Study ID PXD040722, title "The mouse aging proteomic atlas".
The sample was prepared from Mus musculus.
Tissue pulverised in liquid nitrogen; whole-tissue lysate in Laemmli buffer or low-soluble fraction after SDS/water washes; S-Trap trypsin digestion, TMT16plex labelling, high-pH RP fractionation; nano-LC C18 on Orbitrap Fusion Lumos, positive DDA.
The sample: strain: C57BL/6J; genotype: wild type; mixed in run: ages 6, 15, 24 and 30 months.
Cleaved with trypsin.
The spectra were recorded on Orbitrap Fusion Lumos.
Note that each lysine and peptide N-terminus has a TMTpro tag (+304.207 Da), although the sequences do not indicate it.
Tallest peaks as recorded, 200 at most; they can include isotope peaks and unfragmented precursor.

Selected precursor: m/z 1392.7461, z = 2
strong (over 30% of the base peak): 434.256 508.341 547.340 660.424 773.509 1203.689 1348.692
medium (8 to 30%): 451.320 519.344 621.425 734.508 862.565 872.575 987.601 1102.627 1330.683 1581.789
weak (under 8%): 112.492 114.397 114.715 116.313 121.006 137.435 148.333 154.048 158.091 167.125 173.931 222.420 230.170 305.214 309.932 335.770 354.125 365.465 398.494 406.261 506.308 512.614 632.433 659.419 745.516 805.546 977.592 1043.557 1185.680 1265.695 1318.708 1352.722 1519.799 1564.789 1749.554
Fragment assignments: 451.320 is y1, 508.341 is y2, 621.425 is y3, 734.508 is y4, 805.546 is y5, 862.565 is y6, 977.592 is y7, 1203.689 is y9, 1318.708 is y10, 1519.799 is y12, 434.256 is b1, 547.340 is b2, 660.424 is b3, 773.509 is b4, 872.575 is b5, 987.601 is b6, 1102.627 is b7, 1265.695 is b8, 1352.722 is b9, 1581.789 is b11, 1185.680 is y9-H2O, 406.261 is a1, 519.344 is a2, 632.433 is a3, 745.516 is a4, 305.214 is whole tag
Likeliest peptide: EIILVDDYSNDPEDGALLGK (99%)
Formula: C111[13C]14H200N24[15N]4O42
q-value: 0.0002
Protein match: Polypeptide N-acetylgalactosaminyltransferase 2 (Galnt2, Q6PB93)
Location: 169-188
Protein's organism: Mus musculus
Neutral mass: 2783.478 Da
Order taken from the database: P12-E13